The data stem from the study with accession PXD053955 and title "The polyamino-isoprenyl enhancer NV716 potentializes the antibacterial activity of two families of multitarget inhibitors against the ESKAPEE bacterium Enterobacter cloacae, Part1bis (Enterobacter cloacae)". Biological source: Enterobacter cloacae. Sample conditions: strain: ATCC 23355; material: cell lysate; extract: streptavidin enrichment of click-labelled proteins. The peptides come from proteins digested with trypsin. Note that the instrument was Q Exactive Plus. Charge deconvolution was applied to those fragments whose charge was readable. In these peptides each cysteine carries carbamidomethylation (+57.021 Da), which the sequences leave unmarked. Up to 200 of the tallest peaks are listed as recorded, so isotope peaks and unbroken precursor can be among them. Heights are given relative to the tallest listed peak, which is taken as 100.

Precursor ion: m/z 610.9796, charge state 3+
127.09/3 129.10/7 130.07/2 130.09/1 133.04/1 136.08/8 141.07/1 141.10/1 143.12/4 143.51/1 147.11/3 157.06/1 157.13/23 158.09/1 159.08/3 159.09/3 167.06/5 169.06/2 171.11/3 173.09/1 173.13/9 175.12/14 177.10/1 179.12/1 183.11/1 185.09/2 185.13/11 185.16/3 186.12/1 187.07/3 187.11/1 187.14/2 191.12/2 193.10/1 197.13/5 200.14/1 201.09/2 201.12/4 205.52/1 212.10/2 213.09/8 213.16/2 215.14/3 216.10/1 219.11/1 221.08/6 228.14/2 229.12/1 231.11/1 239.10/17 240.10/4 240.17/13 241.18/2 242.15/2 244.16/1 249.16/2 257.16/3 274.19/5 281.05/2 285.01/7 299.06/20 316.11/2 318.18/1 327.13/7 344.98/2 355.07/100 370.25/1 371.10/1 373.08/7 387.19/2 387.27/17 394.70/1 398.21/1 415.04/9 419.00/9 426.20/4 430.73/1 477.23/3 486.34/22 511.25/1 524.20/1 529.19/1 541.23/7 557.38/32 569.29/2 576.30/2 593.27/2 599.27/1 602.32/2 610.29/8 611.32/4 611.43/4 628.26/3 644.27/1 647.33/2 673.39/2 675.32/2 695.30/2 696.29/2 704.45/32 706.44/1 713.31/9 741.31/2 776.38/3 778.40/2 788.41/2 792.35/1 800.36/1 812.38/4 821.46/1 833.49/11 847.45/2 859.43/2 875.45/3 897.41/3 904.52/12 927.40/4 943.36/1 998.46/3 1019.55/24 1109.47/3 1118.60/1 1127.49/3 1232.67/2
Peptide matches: {"AISDPDNVDAEFAVLVR": "99%"}
Modifications: none | Molecular formula: C80H127N21O28 | Calculated mass: 1829.9159 Da | Matched intensity: 41% | Backbone bonds with an ion: 13 of 16 | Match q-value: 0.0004 | Measured neutral mass: 1829.917 Da | Stretches of unproven order: A1-I2, S3-D4, P5-D6
Assignments: a2 (157.13); y1-NH3 (158.09); y1 (175.12); b2 (185.13); a3 (244.16); y2-NH3 (257.16); y2 (274.19); DAE internal (316.11); FAV internal (318.18); PDN internal (327.13); y3-NH3 (370.25); b4 (387.19); y3 (387.27); PDNV internal (426.20); y4 (486.34); PDNVD internal (541.23); y5 (557.38); b6 (599.27); b7-H2O (695.30); b7-NH3 (696.29); y6 (704.45); b7 (713.31); b8 (812.38); y7 (833.49); y8 (904.52); b9 (927.40); b10 (998.46); y9 (1019.55); b11-H2O (1109.47); b11 (1127.49); y11 (1232.67)